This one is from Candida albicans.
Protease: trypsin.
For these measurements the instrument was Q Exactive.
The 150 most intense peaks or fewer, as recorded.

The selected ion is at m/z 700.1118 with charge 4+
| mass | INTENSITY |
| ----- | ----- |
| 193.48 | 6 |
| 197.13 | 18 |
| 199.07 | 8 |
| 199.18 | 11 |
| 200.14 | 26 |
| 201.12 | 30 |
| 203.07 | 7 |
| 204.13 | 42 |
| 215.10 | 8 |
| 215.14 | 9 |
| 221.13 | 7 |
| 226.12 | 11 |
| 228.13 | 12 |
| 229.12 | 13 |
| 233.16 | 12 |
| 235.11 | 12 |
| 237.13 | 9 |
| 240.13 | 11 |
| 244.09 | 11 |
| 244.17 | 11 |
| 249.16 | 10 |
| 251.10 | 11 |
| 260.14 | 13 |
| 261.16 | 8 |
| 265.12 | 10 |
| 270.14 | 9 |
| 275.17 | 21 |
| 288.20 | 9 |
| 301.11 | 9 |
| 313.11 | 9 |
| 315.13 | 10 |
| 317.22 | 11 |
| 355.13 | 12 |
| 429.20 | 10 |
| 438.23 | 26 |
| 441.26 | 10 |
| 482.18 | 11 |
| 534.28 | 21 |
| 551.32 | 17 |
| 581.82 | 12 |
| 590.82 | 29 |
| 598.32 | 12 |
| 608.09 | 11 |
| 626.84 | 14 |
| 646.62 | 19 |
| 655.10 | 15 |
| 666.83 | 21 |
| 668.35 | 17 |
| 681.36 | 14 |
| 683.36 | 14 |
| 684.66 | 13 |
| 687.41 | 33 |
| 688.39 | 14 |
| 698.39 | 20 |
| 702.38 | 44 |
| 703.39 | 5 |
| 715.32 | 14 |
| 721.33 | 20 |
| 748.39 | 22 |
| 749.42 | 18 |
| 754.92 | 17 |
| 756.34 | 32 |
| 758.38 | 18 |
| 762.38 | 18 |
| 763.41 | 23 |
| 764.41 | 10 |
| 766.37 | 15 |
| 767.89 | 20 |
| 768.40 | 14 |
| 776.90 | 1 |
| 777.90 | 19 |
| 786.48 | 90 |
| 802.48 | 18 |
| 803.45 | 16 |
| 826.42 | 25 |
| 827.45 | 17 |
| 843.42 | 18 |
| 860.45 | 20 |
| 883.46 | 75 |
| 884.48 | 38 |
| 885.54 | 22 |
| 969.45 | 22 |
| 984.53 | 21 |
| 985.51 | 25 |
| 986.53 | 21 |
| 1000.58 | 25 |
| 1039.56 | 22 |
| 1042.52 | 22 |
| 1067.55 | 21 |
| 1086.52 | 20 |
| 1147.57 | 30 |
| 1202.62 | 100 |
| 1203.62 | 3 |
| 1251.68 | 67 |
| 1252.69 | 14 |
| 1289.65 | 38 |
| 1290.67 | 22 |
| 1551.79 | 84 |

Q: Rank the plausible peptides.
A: YKLREETFIANEGVYTGQFIYAGK (very strong, 99%)

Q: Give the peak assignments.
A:
204.13 → y2
275.17 → y3
301.11 → internal NEG
315.13 → internal ANE
438.23 → y4
534.28 → b8 2+
551.32 → y5
581.82 → b9-H2O 2+
590.82 → b9 2+
681.36 → y6-NH3
683.36 → b11 2+
698.39 → y6
767.89 → b13-NH3 2+
883.46 → y8
984.53 → y9
1039.56 → a8
1067.55 → b8
1147.57 → y10
1251.68 → b10
1252.69 → b10 isotope
1551.79 → b13

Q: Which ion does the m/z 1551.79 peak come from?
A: You are looking at b13 at m/z 1551.79, which corresponds to the first 13 residues (YKLREETFIANEG), charge 1+.

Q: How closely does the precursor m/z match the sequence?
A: Theoretical m/z = 700.1103, thus error = +2.1 ppm.